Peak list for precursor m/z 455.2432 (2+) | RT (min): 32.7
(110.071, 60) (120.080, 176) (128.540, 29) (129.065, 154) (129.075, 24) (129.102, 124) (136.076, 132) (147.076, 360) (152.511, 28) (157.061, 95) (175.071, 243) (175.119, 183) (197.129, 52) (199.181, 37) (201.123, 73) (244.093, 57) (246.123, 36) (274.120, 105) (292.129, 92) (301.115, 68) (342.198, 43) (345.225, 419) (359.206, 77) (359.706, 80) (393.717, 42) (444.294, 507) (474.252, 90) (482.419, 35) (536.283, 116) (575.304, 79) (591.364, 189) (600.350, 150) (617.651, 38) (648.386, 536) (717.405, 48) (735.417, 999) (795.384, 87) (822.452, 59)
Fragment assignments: y1 (175.119), y3 (345.225), y4 (444.294), y5 (591.364), y6 (648.386), y7 (735.417), y8 (822.452), b2 (175.071), y7-H2O (717.405), y7-H2O^2+ (359.206), b2-H2O (157.061), b3-H2O (244.093), b4-H2O (301.115), a2 (147.076), int SGF-H2O (274.120), int SGF (292.129), imm F (120.080)
Proposed peptides:
- SSSGFVGLR (prob. 0.99)
Monoisotopic mass: 908.4716 Da
Precursor mass error: +0.3 ppm
Intensity explained: 74%
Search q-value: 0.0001

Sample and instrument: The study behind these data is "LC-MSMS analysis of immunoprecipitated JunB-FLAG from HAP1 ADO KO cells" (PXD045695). The sample was obtained from Homo sapiens. Conditions of this sample: strain: HAP1; material: cells; genotype: ADO knockout, transfected with JUNB-FLAG plasmid; health: chronic myelogenous leukemia derived cell line; treatment: non-targeting control siRNA; dose: 25 nM siRNA; medium: IMDM; extract: JUNB-FLAG immunoprecipitation (Flag-Trap), Arg-C digest. Instrument and fragmentation method: Orbitrap Eclipse, HCD.